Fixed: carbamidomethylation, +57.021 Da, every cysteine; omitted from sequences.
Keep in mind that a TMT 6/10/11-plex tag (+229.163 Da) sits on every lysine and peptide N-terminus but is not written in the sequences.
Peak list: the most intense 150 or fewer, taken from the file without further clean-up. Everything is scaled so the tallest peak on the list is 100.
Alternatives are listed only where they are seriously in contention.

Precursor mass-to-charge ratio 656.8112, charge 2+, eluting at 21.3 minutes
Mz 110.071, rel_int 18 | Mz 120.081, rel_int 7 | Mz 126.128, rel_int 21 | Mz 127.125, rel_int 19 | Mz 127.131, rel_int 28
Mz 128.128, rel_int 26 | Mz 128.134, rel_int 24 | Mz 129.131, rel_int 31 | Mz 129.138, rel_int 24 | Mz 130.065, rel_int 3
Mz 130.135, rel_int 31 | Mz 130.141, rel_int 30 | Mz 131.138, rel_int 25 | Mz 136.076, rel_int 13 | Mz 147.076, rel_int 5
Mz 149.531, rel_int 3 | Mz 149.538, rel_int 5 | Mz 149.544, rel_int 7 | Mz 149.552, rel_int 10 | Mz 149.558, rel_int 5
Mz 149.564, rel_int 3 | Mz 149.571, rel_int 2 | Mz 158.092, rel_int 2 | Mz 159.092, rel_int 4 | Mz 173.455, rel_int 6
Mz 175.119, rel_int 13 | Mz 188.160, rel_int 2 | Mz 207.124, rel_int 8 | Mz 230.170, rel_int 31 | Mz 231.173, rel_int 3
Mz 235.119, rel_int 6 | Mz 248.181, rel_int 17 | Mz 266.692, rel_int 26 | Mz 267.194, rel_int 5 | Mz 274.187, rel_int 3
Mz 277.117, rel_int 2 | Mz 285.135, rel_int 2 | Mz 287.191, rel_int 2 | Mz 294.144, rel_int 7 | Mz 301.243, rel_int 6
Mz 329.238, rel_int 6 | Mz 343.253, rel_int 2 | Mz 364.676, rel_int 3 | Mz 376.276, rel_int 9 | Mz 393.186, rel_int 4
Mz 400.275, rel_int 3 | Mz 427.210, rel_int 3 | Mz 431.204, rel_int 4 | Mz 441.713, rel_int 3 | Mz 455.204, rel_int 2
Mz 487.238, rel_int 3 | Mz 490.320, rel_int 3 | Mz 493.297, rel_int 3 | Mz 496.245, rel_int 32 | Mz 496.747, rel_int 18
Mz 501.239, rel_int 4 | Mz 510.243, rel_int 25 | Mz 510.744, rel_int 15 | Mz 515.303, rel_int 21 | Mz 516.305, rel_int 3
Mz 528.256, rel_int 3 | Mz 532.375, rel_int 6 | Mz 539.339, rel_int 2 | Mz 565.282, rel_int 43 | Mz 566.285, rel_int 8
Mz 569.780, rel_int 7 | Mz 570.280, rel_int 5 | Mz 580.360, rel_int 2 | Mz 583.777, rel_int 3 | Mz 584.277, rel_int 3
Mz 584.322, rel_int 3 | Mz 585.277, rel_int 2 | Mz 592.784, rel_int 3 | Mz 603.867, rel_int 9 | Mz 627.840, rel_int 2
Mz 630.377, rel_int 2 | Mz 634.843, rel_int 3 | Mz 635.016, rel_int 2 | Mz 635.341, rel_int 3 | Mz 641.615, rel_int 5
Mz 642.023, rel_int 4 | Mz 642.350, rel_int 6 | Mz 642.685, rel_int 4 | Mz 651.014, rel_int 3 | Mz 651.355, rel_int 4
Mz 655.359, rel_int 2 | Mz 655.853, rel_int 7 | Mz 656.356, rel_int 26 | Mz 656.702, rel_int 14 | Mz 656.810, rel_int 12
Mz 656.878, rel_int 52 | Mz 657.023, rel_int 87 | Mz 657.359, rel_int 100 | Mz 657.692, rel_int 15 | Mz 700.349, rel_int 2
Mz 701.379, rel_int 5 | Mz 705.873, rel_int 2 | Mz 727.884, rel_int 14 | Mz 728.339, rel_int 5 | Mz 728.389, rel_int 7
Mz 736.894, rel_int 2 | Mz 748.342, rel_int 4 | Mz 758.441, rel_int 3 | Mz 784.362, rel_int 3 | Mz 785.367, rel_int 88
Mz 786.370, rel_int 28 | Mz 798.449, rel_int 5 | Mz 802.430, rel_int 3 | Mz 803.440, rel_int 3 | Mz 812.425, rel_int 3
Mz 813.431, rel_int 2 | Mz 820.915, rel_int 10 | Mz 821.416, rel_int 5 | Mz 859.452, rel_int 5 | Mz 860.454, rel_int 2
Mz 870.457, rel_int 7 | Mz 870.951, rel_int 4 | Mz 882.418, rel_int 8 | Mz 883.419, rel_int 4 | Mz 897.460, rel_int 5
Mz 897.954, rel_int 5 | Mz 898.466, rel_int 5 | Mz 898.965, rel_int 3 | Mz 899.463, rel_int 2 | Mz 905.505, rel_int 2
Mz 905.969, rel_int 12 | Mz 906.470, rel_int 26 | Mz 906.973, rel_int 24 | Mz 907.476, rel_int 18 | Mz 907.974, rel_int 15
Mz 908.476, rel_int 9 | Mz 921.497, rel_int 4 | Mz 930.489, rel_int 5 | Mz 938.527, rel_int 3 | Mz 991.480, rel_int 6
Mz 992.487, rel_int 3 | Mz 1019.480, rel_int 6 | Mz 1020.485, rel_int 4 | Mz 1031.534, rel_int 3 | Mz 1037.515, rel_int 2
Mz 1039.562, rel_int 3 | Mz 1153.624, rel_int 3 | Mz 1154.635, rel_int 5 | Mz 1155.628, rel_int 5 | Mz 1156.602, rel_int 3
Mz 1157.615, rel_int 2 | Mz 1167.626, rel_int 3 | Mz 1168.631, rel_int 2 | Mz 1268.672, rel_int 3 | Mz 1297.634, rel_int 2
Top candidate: GYDYGPHFQ
How sure: high, 99%
Modified residues: only the fixed ones; Precursor mass error: -0.6 ppm; Bond coverage: 7 of 8; Protein match: Fatty acid synthase (FASN, P49327); Location: 998-1006; Precursor neutral mass: 1311.608 Da; Peptide ends: one end was not made by the enzyme; Order not shown by the fragments: Y2-D3
What each peak is:
mz,ion
147.08,y1
294.14,y2
431.20,y3
528.26,y4
748.34,y6
287.19,b1
565.28,b3
728.34,b4
785.37,b5
882.42,b6
1019.48,b7
510.24,b7(2+)
583.78,b8(2+)
277.12,y2-NH3
501.24,b7-H2O(2+)
700.35,a4
991.48,a7
656.81,parent(2+)
455.20,int. YGPH
110.07,imm(H)
120.08,imm(F)
136.08,imm(Y)
230.17,intact tag
126.13,reporter ion
127.13,reporter ion
127.13,reporter ion
128.13,reporter ion
128.13,reporter ion
129.13,reporter ion
129.14,reporter ion
130.14,reporter ion
130.14,reporter ion
131.14,reporter ion
231.17,intact tag M+1
510.74,b7(2+) M+1
566.29,b3 M+1
584.28,b8(2+) M+1
786.37,b5 M+1
883.42,b6 M+1
992.49,a7 M+1
1020.49,b7 M+1

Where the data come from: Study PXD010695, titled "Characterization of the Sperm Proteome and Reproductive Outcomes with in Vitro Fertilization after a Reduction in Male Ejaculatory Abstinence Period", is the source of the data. Organism of origin: Homo sapiens. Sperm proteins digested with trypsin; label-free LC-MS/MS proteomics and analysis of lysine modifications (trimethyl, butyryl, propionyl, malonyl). Recorded for this sample: material: sperm from semen; clinical group: normal. Proteins were proteolysed with trypsin. Fragment spectra were generated by HCD and measured on Orbitrap Fusion.